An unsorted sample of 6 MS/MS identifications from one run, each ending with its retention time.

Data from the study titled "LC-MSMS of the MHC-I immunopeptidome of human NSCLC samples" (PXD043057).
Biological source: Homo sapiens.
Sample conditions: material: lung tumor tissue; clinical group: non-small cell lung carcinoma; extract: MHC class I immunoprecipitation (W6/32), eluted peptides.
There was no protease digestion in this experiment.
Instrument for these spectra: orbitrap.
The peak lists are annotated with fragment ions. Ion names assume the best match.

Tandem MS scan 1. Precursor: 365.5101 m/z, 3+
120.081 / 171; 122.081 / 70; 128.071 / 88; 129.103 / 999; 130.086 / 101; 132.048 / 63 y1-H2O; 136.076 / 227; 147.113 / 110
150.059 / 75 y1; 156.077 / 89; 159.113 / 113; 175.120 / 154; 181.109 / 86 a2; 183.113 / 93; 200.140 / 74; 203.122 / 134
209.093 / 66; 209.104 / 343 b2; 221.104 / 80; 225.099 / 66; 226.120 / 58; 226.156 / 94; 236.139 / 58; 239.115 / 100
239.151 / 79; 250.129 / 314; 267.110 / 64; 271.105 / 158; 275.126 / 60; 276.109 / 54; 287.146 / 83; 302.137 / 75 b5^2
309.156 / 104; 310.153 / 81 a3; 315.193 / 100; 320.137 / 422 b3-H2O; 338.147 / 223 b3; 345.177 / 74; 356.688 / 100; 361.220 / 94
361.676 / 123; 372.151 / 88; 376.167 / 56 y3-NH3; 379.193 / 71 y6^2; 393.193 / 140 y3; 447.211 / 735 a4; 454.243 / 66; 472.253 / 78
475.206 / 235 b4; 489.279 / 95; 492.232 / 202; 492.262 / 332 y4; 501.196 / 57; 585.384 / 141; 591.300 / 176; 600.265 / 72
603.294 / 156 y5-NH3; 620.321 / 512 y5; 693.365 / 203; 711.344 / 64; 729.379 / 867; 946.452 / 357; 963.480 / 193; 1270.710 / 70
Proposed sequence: HAEHQVRSM
ID confidence: very high
Competing matches: none in contention
tR = 15.2 min

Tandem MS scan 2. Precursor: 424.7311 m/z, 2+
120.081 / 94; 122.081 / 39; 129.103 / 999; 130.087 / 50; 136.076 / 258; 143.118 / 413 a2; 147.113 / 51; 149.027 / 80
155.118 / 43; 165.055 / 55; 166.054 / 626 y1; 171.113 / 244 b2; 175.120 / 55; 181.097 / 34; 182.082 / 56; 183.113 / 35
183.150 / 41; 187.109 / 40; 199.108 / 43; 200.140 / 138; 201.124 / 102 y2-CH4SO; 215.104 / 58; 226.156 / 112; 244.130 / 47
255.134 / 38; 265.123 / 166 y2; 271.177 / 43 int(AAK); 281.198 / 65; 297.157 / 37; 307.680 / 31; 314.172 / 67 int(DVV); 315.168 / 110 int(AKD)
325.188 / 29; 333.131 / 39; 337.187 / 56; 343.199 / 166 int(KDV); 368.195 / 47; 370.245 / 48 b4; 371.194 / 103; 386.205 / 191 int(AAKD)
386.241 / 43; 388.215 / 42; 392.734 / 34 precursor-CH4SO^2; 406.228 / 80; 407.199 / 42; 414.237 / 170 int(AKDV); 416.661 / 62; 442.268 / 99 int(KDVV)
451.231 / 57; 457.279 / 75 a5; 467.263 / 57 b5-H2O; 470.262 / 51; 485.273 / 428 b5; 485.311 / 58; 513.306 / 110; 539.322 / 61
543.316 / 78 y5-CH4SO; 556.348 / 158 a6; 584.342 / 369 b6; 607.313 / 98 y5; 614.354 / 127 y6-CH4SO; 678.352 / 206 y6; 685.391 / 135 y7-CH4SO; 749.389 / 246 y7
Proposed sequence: VAAKDVVM[Oxidation]
ID confidence: very high
Competing matches: none in contention
tR = 25.0 min

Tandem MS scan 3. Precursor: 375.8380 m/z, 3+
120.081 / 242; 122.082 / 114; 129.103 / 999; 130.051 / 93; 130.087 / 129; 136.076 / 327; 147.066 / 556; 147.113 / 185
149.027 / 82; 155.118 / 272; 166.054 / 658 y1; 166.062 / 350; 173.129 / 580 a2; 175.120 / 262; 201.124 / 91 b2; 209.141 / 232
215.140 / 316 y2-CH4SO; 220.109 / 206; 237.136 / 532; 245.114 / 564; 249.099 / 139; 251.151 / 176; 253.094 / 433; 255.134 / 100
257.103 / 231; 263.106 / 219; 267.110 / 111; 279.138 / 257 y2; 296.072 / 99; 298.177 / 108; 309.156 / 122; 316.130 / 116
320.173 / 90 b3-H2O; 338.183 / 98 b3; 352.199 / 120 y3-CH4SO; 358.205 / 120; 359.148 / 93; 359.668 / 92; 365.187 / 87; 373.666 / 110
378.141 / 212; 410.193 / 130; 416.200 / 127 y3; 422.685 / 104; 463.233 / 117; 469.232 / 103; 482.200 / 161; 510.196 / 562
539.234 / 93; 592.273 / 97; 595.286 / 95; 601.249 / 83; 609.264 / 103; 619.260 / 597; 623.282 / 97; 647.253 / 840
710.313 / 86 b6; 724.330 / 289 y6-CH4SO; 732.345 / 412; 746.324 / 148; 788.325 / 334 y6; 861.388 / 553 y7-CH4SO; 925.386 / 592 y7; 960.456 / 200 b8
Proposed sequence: TVHDQEHIM[Oxidation]
ID confidence: very high
Competing matches: none in contention
tR = 17.5 min

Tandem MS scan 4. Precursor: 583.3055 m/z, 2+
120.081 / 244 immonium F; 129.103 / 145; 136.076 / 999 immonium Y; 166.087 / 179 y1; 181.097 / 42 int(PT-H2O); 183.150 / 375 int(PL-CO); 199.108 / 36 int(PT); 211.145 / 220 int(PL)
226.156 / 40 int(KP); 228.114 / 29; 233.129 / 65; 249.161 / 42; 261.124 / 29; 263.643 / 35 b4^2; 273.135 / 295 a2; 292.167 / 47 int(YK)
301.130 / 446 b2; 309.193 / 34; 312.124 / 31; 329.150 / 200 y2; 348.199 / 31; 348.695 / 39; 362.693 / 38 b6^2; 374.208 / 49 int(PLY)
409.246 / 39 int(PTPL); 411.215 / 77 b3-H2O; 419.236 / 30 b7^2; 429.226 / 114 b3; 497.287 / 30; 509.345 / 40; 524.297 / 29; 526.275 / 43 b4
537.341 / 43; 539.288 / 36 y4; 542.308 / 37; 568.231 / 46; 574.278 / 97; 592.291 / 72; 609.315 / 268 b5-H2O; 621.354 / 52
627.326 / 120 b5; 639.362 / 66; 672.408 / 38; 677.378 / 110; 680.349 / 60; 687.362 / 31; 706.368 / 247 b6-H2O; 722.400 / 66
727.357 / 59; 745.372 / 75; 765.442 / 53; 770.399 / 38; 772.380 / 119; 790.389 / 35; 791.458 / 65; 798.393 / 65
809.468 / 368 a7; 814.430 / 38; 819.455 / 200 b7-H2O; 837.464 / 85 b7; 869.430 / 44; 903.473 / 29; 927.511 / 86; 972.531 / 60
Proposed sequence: HYKPTPLYF
ID confidence: very high
Competing matches: none in contention
tR = 88.0 min

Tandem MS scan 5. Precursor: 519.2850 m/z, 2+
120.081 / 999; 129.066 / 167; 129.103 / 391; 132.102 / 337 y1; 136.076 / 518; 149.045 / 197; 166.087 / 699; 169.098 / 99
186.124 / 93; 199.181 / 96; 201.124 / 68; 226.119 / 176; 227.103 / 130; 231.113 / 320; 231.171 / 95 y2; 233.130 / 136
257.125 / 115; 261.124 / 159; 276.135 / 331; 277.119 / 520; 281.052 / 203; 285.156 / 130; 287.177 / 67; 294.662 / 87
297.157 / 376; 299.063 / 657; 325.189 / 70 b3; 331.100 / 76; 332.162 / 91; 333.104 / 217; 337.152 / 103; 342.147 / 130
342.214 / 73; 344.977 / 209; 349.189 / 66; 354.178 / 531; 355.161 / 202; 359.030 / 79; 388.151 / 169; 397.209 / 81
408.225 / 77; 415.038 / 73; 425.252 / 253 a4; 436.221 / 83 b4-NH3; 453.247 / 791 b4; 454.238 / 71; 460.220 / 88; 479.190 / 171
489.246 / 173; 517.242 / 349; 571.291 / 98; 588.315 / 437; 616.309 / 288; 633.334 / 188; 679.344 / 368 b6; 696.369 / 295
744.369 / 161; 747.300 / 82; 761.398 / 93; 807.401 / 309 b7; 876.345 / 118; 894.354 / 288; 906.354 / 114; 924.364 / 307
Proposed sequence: VPQQPEQVL
ID confidence: very high
Competing matches: none in contention
tR = 61.3 min

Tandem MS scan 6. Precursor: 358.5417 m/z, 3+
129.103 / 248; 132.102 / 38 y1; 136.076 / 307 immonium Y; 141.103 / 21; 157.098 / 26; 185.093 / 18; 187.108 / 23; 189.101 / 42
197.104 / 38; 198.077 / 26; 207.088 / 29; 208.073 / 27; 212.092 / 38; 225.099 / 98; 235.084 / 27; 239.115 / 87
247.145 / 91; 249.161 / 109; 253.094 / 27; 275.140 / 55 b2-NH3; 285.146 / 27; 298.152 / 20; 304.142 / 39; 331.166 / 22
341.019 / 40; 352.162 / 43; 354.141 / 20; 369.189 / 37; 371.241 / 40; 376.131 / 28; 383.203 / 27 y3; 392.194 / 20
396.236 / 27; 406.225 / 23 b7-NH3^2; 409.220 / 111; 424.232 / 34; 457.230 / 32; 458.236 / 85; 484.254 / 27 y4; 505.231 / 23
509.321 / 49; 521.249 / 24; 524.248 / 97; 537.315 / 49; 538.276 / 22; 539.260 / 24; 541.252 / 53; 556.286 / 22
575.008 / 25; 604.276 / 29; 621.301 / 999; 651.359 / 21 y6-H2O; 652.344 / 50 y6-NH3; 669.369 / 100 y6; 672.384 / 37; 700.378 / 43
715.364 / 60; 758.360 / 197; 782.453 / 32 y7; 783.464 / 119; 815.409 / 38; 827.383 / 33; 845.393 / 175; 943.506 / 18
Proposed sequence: KYLGKTHNL
ID confidence: very high
Competing matches: none in contention
tR = 26.9 min